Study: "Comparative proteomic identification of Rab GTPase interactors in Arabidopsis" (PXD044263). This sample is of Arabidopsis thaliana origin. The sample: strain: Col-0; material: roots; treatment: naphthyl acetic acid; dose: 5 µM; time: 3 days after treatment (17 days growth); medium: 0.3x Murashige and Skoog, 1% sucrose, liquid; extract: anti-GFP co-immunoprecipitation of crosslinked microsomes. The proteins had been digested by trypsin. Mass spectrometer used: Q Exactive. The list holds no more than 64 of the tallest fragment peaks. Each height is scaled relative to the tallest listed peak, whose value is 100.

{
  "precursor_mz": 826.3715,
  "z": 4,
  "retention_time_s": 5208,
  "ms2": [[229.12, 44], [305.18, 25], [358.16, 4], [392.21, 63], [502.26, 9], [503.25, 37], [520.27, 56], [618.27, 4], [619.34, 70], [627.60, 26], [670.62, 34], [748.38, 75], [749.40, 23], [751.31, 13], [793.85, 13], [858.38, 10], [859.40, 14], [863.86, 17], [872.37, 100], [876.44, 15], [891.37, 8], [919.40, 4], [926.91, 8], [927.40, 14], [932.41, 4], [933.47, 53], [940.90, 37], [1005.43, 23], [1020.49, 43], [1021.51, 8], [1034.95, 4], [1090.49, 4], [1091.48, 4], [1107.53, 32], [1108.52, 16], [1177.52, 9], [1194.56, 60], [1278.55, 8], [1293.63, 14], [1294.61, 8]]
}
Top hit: DIENQYETQITQIEHEVSSSGQEVQSSAK and a calcium ion in place of two protons (+37.947 Da), position not fixed by the fragments
Probability: 0.90
Protein: Keratin, type I cytoskeletal 9 (KRT9, P35527)
Residues: 340-368
Species: Homo sapiens
Labelled peaks:
305.18 y3
392.21 y4
520.27 y5
619.34 y6
748.38 y7
876.44 y8
933.47 y9
1020.49 y10
1107.53 y11
1194.56 y12
1293.63 y13
863.86 y16^2+
1034.95 y19^2+
229.12 b2
358.16 b3
940.90 b15^2+
1005.43 b16^2+
502.26 y5-H2O
503.25 y5-NH3
1090.49 y11-NH3
1177.52 y12-NH3